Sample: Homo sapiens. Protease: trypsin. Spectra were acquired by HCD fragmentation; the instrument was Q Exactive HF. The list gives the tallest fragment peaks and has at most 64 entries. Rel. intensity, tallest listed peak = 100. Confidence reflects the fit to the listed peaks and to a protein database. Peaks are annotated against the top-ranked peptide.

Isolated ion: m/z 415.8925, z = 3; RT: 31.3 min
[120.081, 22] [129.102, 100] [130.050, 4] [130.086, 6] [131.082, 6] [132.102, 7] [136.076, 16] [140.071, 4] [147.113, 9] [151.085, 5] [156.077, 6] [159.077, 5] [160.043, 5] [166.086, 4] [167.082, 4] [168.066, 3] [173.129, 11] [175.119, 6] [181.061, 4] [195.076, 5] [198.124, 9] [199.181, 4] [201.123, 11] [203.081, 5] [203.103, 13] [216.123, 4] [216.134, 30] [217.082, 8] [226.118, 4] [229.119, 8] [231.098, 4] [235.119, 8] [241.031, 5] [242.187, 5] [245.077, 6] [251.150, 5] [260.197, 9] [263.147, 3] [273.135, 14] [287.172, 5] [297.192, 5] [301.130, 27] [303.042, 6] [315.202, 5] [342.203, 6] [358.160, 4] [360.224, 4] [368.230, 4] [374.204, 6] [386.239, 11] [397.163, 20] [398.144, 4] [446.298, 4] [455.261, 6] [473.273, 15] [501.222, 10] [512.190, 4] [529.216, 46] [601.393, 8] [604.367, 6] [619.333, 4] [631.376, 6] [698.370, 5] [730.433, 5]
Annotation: 132.102 = y1 +L, 446.298 = y4 +SKV, 604.367 = y6 +SA, 473.273 = y9²⁺ +NNL, 301.130 = b2 +HY, 529.216 = b4 +NN, 397.163 = b3-H2O, 398.144 = b3-NH3, 512.190 = b4-NH3, 273.135 = a2, 501.222 = a4, 287.172 = internal ASK, 297.192 = internal SKV-H2O, 315.202 = internal SKV, 374.204 = internal SASK, 386.239 = internal ASKV, 136.076 = Y immonium
Sequence: HYNNLSASKVL
How sure: very likely
Mods: none
Monoisotopic mass: 1244.6513 Da
Intensity explained: 34%
Taxon: Homo sapiens
Precursor neutral mass: 1244.656 Da